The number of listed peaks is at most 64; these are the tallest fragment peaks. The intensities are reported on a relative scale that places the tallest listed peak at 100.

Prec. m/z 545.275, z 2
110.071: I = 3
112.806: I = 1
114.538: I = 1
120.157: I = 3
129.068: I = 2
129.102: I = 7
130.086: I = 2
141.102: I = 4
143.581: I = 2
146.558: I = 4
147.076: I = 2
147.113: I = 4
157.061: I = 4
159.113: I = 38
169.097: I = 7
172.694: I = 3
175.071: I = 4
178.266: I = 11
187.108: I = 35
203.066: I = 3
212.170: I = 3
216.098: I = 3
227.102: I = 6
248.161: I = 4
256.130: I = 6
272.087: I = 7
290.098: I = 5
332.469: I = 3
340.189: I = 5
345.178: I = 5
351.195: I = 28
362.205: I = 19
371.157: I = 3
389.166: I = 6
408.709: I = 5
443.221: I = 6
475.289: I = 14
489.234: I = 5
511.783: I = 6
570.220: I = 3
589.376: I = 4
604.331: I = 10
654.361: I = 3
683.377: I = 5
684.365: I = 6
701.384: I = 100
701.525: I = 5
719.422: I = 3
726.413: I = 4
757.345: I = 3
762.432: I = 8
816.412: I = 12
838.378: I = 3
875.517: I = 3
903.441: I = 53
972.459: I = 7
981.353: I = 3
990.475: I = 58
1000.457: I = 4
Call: VSSDPEINTK
Est. probability: 99%
Theoretical neutral mass: 1088.5350 Da
Cleavages seen: 9 of 9
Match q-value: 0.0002
Species: Homo sapiens
Neutral mass: 1088.535 Da
Residues the ladder does not order: none
Matched peaks: 129.102 [y1-H2O], 130.086 [y1-NH3], 147.076 [internal SS-CO], 147.113 [y1], 157.061 [internal SS-H2O], 159.113 [a2], 169.097 [b2-H2O], 175.071 [internal SS], 187.108 [b2], 203.066 [internal SD], 216.098 [internal NT], 227.102 [internal PE], 248.161 [y2], 256.130 [b3-H2O], 272.087 [internal SSD-H2O], 290.098 [internal SSD], 340.189 [internal PEI], 345.178 [y3-NH3], 351.195 [y6++], 362.205 [y3], 371.157 [b4-H2O], 389.166 [b4], 408.709 [y7++], 443.221 [y8-H2O++], 475.289 [y4], 604.331 [y5], 683.377 [y6-H2O], 701.384 [y6], 816.412 [y7], 903.441 [y8], 972.459 [y9-H2O], 990.475 [y9]

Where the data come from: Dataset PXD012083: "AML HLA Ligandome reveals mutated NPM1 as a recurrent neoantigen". Material from Homo sapiens was analysed. Experimental condition: clinical group: acute myeloid leukemia; extract: HLA-bound peptides (immunoprecipitation). The peptides were measured without protease digestion. Acquired with HCD fragmentation.